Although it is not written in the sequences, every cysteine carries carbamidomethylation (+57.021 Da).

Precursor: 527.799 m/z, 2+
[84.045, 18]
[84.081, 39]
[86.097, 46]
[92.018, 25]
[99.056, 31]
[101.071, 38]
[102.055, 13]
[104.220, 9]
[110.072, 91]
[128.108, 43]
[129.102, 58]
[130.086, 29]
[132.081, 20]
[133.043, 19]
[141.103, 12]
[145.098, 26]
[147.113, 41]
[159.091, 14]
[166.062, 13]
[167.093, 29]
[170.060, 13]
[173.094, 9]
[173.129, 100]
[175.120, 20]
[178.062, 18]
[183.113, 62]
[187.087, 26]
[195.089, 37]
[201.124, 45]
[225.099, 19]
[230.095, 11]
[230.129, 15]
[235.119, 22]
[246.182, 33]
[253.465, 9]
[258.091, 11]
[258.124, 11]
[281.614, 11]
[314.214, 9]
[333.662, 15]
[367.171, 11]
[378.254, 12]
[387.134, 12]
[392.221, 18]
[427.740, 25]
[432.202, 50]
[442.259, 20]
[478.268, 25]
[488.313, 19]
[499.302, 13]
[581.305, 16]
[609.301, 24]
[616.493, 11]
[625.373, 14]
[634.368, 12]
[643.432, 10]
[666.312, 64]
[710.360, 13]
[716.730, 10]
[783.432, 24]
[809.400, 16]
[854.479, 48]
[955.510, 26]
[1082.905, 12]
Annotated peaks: 84.045: imm(E-H2O), 84.081: imm(K-NH3), 86.097: imm(L/I), 102.055: imm(E), 110.072: imm(H), 129.102: y1-H2O, 130.086: y1-NH3, 145.098: internal TA-CO, 147.113: y1, 173.094: internal TA, 173.129: a2, 183.113: b2-H2O, 201.124: b2, 246.182: y2, 367.171: internal ASAH, 392.221: y7^2+, 427.740: y8^2+, 478.268: y9^2+, 488.313: y4, 625.373: y5, 783.432: y7, 809.400: b8, 854.479: y8, 955.510: y9
Best candidate: VTASAHLEVK
Chance of being right: 0.99
Formula: C46H79N13O15 | Calculated mass: 1053.5819 Da | Share of listed intensity explained: 52% | Bonds covered: 7 of 9 | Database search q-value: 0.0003 | Observed mass: 1053.583 Da | Residues the ladder does not order: S4-A5, L7-E8

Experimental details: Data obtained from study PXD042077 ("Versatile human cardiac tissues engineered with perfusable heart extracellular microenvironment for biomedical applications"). The origin of the sample is Sus scrofa domesticus. Experimental condition: material: decellularized heart extracellular matrix hydrogel. The digestion used trypsin. Instrument and fragmentation method: Q Exactive HF, HCD.